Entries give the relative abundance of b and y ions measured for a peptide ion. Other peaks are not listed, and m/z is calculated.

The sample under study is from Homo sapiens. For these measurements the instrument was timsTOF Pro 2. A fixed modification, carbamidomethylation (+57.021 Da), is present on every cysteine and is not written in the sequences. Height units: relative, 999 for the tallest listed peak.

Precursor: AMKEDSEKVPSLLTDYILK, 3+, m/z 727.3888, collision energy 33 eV
260.197	174	y2
460.213	248	b8^2
460.222	143	b4
509.747	769	b9^2
536.344	155	y4
558.274	174	b10^2
575.249	223	b5
581.840	999	y10^2
601.790	298	b11^2
631.374	74	y11^2
651.371	136	y5
658.332	149	b12^2
662.281	205	b6
695.421	168	y12^2
714.874	136	b13^2
752.419	428	y6
759.943	211	y13^2
791.324	161	b7
822.911	348	b15^2
860.972	366	y15^2
865.503	87	y7
904.443	62	b16^2
919.419	478	b8
925.493	242	y16^2
960.985	379	b17^2
978.587	93	y8
989.541	273	y17^2
1018.487	199	b9
1065.619	261	y9
1162.672	422	y10
1202.572	74	b11

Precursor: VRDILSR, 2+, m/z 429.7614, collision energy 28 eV
256.177	284	b2
262.151	484	y2
371.204	638	b3
375.235	300	y3
484.288	599	b4
488.319	561	y4
597.372	184	b5
603.346	999	y5
684.404	476	b6

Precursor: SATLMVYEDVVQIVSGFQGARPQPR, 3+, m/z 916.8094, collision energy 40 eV
260.124	280	b3
327.196	260	y5^2
373.208	265	b4
391.225	387	y7^2
400.230	245	y3
497.283	138	y4
504.249	331	b5
603.317	56	b6
766.380	117	b7
770.921	209	y14^2
820.455	153	y15^2
869.989	229	y16^2
909.501	133	y8
927.503	280	y17^2
992.024	321	y18^2
1056.570	184	y9
1073.556	999	y19^2
1123.090	652	y20^2
1126.573	133	b21^2
1188.610	418	y21^2
1245.152	199	y22^2
1295.676	352	y23^2
1299.692	138	y12

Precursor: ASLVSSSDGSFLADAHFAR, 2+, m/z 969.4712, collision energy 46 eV
246.156	390	y2
272.160	437	b3
393.224	671	y3
458.261	382	b5
530.283	94	y4
545.293	226	b6
601.320	312	y5
632.325	94	b7
716.347	195	y6
747.352	382	b8
787.385	343	y7
804.373	195	b9
891.405	281	b10
900.469	999	y8
1047.537	219	y9
1134.569	476	y10
1191.591	554	y11
1222.595	367	b13
1306.617	101	y12
1393.650	180	y13
1408.659	86	b15
1480.682	367	y14
1567.714	640	y15
1666.782	203	y16
1692.786	172	b17

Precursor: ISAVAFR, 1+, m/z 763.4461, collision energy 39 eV
272.160	471	b3
322.187	382	y2
442.266	999	b5
492.293	517	y4
563.330	135	y5
589.334	573	b6

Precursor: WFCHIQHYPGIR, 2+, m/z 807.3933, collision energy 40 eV
334.155	999	b2
345.224	455	y3
442.277	522	y4
494.186	111	b3
605.341	466	y5
631.245	111	b4
742.399	688	y6
744.329	400	b5
870.458	766	y7
872.387	389	b6
983.542	500	y8
1009.446	111	b7
1120.601	366	y9
1172.509	300	b8
1269.562	455	b9
1280.632	244	y10
1427.700	266	y11
1439.668	455	b11

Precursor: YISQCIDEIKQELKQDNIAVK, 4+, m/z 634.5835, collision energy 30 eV
317.218	85	y3
364.187	322	b3
514.809	999	y9^2
544.345	288	y5
652.276	347	b5
659.372	93	y6
707.407	313	y12^2
787.431	322	y7
885.983	500	y15^2
915.526	85	y8
942.525	406	y16^2
1022.541	195	y17^2
1028.610	119	y9
1285.711	195	y11